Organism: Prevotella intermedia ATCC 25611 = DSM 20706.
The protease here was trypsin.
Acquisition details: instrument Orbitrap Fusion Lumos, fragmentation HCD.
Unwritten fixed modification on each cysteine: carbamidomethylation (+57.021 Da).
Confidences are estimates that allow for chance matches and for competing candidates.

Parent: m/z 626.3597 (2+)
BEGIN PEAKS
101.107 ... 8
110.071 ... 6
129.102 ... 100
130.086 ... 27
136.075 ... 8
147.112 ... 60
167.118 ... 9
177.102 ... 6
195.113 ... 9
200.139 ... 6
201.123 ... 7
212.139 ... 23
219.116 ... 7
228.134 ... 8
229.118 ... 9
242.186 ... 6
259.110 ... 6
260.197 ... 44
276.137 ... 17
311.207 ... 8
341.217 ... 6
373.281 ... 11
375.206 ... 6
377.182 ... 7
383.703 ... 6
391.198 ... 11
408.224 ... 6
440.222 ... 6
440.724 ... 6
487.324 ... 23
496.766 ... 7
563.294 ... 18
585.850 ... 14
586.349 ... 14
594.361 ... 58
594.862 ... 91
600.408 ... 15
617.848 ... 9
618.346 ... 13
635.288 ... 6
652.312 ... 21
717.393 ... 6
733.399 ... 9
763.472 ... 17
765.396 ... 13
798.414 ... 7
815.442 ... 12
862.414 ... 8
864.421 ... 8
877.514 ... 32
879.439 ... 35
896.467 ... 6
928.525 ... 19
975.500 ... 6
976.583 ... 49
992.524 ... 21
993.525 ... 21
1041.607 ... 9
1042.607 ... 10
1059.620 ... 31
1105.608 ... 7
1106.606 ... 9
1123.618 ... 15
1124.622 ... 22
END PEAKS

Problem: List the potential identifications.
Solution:
  KM(+15.99)VNYLNLLK - 99%

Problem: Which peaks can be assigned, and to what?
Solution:
129.10	y1-H2O
147.11	y1
594.36	precursor-CH4SO++
976.58	y8
260.20	y2
879.44	b7
877.51	y7
1059.62	y9-CH4SO
130.09	y1-NH3
212.14	b2-CH4SO
487.32	y4
652.31	b5
993.53	b8 M+1
992.52	b8
928.53	b8-CH4SO
763.47	y6
276.14	b2
600.41	y5
1123.62	y9
765.40	b6
618.35	precursor-NH3++ M+1
815.44	b7-CH4SO
373.28	y3
391.20	internal NYL
1042.61	b9-CH4SO M+1
1106.61	b9 M+1
1041.61	b9-CH4SO
617.85	precursor-NH3++
101.11	a1
228.13	internal LN
862.41	b7-NH3
136.08	Y immonium
311.21	b3-CH4SO
377.18	internal VNY
496.77	b8++
1105.61	b9
259.11	b2-NH3
440.72	b7++ M+1
440.22	b7++
635.29	b5-NH3
341.22	internal LNL
975.50	b8-NH3
375.21	b3
242.19	y2-H2O
200.14	internal LN-CO

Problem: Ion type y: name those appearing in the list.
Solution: y1, y2, y3, y4, y5, y6, y7, y8 and y9.